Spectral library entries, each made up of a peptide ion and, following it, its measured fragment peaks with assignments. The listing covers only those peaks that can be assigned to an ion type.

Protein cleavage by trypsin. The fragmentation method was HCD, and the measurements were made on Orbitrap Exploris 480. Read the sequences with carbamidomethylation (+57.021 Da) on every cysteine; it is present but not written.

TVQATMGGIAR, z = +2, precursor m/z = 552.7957
mz=173.13 int=100 = a2;
mz=904.47 int=82 = y9;
mz=776.41 int=64 = y8;
mz=705.37 int=50 = y7;
mz=443.73 int=46 = y9-H2O²⁺;
mz=473.28 int=42 = y5;
mz=101.07 int=37 = imm. Q;
mz=201.12 int=32 = b2;
mz=604.32 int=28 = y6;
mz=175.12 int=20 = y1;
mz=887.44 int=16 = y9-NH3;
mz=329.18 int=14 = b3;
mz=200.10 int=10 = internal-QA;
mz=416.26 int=8 = y4;
mz=886.46 int=7 = y9-H2O;
mz=228.13 int=6 = internal-VQ
Chance of being right: 0.99

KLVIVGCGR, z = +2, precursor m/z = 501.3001
mz=760.41 int=100 = y7;
mz=661.34 int=54 = y6;
mz=873.50 int=44 = y8;
mz=548.26 int=38 = y5;
mz=175.12 int=23 = y1;
mz=449.19 int=22 = y4;
mz=341.25 int=12 = b3;
mz=242.19 int=11 = b2;
mz=101.11 int=10 = a1
Chance of being right: 0.99

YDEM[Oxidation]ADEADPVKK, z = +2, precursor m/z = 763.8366
mz=471.33 int=100 = y4;
mz=731.84 int=82 = p-CH4SO²⁺;
mz=972.50 int=60 = y9;
mz=129.10 int=59 = y1-H2O;
mz=136.08 int=48 = imm. Y;
mz=901.46 int=47 = y8;
mz=279.10 int=35 = b2;
mz=147.11 int=33 = y1;
mz=682.30 int=31 = y12²⁺;
mz=624.79 int=30 = y11²⁺;
mz=275.21 int=28 = y2;
mz=786.44 int=28 = y7;
mz=408.14 int=28 = b3;
mz=754.84 int=26 = p-H2O²⁺;
mz=615.78 int=26 = y11-H2O²⁺;
mz=657.39 int=21 = y6;
mz=555.17 int=20 = b4;
mz=1119.54 int=20 = y10;
mz=560.27 int=16 = y10²⁺;
mz=130.09 int=15 = y1-NH3;
mz=251.10 int=13 = a2;
mz=681.78 int=13 = b12-H2O²⁺;
mz=592.79 int=12 = y11-CH4SO²⁺;
mz=325.22 int=12 = internal-PVK
Chance of being right: 0.99